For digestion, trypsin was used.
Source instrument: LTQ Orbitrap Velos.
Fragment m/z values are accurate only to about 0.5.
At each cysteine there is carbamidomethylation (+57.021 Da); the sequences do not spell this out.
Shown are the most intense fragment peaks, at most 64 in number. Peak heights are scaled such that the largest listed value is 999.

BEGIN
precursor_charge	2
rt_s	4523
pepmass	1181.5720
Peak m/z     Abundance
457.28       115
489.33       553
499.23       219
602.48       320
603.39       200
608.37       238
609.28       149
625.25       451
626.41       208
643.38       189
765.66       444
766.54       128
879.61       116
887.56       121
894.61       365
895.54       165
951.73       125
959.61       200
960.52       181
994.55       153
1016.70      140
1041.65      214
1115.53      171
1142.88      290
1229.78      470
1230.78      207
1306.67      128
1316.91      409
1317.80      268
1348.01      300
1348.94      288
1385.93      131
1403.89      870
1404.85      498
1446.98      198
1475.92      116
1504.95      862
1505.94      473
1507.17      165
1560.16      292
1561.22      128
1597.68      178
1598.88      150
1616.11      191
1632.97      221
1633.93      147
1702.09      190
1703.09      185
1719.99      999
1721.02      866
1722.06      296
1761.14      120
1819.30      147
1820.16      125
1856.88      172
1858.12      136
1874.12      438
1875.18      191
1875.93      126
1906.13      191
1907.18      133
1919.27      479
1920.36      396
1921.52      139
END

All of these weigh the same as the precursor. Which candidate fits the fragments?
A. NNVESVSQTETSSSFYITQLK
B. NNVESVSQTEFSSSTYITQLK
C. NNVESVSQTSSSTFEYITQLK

The answer is C. Matched b and y ions per candidate: 15 for A, 15 for B and 20 for C.

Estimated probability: 99%
Annotated peaks: 457.28 [b4], 489.33 [y4], 602.48 [y5], 643.38 [b6], 765.66 [y6], 766.54 [y6 isotope], 894.61 [y7], 895.54 [y7 isotope], 959.61 [b9], 1041.65 [y8], 1142.88 [y9], 1229.78 [y10], 1230.78 [y10 isotope], 1316.91 [y11], 1317.80 [y11 isotope], 1385.93 [y12-H2O], 1403.89 [y12], 1404.85 [y12 isotope], 1504.95 [y13], 1505.94 [y13 isotope], 1632.97 [y14], 1633.93 [y14 isotope], 1719.99 [y15], 1721.02 [y15 isotope], 1856.88 [b17-NH3], 1874.12 [b17], 1875.18 [b17 isotope], 1906.13 [y17], 1907.18 [y17 isotope]